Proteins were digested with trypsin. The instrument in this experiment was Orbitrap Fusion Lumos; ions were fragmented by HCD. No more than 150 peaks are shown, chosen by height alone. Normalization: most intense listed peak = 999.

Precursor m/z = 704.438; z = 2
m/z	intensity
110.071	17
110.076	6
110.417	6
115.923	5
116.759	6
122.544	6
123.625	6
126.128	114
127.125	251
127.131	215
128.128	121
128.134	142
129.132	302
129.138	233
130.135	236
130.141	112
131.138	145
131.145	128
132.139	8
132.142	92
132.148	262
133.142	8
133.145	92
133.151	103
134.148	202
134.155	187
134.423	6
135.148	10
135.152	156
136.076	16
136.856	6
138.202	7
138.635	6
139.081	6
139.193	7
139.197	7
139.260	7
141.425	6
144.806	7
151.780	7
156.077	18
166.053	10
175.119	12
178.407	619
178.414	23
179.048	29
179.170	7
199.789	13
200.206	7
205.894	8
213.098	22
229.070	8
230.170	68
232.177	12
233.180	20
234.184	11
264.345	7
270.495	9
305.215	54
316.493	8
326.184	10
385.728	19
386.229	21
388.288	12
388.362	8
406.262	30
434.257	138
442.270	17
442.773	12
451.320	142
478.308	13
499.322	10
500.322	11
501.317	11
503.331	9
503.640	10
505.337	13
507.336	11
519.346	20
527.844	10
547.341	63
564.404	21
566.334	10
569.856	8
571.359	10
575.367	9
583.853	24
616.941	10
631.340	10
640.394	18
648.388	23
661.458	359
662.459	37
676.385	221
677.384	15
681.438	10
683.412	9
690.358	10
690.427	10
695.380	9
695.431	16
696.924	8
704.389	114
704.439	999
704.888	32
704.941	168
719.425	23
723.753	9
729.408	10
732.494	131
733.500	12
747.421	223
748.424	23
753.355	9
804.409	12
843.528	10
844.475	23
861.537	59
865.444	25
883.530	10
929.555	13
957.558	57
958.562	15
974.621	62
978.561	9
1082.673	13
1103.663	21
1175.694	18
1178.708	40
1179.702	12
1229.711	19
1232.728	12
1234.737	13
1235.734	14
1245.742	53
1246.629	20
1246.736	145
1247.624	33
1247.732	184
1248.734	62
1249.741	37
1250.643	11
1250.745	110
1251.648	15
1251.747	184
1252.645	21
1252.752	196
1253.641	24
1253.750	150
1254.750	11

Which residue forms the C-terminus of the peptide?
K = lysine.

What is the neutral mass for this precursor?
1406.861 Da = 2 × (m/z − 1.00728).

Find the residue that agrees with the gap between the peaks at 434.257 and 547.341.
The match is leucine or isoleucine (L/I): gap 113.084, residue mass 113.084.

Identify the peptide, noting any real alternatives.
[TMTpro]-ELEAPLK[TMTpro]
Confidence in the match: near certain, 99%
Lower-ranked matches: none found

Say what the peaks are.
126.128 reporter, 127.125 reporter, 127.131 reporter, 128.128 reporter, 128.134 reporter, 129.132 reporter, 129.138 reporter, 130.135 reporter, 130.141 reporter, 131.138 reporter, 131.145 reporter, 132.139 reporter, 132.142 reporter, 132.148 reporter, 133.142 reporter, 133.145 reporter, 133.151 reporter, 134.148 reporter, 134.155 reporter, 135.148 reporter, 135.152 reporter, 305.215 whole tag, 406.262 a1, 434.257 b1, 451.320 y1, 519.346 a2, 547.341 b2, 564.404 y2, 648.388 a3, 661.458 y3, 662.459 y3 iso1, 676.385 b3, 677.384 b3 iso1, 695.431 parent-H2O 2+, 704.439 parent 2+, 704.941 parent 2+ iso1, 719.425 a4, 729.408 b4-H2O, 732.494 y4, 733.500 y4 iso1, 747.421 b4, 748.424 b4 iso1, 843.528 y5-H2O, 844.475 b5, 861.537 y5, 957.558 b6, 958.562 b6 iso1, 974.621 y6

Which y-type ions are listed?
y1, y2, y3, y4, y5 and y6.